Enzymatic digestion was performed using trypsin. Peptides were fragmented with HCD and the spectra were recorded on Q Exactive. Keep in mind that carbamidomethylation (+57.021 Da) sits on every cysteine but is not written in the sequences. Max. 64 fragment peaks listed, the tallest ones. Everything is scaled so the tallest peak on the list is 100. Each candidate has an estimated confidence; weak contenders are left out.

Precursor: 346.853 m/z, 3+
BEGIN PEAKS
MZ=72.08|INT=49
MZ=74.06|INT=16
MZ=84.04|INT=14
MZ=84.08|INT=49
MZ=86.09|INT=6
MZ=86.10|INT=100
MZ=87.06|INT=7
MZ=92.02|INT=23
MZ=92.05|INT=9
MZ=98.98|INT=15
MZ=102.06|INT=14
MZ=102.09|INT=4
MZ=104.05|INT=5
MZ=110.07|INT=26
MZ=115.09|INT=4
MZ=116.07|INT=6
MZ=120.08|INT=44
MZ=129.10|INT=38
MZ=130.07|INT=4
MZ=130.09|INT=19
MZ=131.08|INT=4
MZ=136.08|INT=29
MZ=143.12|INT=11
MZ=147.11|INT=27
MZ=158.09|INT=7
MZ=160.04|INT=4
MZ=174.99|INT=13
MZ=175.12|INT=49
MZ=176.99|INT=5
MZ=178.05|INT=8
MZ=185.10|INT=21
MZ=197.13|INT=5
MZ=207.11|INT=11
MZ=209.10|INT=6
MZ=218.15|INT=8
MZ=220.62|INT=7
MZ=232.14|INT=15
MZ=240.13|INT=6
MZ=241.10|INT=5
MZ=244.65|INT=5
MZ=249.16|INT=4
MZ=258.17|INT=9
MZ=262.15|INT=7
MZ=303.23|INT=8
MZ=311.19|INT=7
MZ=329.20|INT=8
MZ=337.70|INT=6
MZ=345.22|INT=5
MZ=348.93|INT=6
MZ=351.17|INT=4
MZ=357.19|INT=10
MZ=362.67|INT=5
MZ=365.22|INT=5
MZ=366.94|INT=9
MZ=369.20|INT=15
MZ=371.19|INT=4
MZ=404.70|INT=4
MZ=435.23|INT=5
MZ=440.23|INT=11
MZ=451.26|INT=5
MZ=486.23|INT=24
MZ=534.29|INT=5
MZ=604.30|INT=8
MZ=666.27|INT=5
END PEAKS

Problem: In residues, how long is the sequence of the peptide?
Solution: The peptide is 9 residues long.

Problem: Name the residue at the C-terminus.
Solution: Arginine (R).

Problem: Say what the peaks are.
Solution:
- immonium E-H2O, 84.04
- immonium L/I, 86.10
- immonium E, 102.06
- immonium H, 110.07
- y1-NH3, 158.09
- y1, 175.12
- y3++, 185.10
- y4++, 220.62
- y2, 232.14
- b3, 357.19
- y3, 369.20
- y4, 440.23
- b4, 486.23

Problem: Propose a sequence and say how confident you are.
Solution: REAELAHGR
Estimated confidence: 0.99

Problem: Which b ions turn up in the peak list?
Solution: b3 and b4.

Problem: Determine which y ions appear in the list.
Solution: y1, y2, y3 and y4.

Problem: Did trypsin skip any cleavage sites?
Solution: It contains 1, located after R1.

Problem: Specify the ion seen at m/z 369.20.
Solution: It is y3 at m/z 369.20: the last 3 residues (HGR), charge 1+.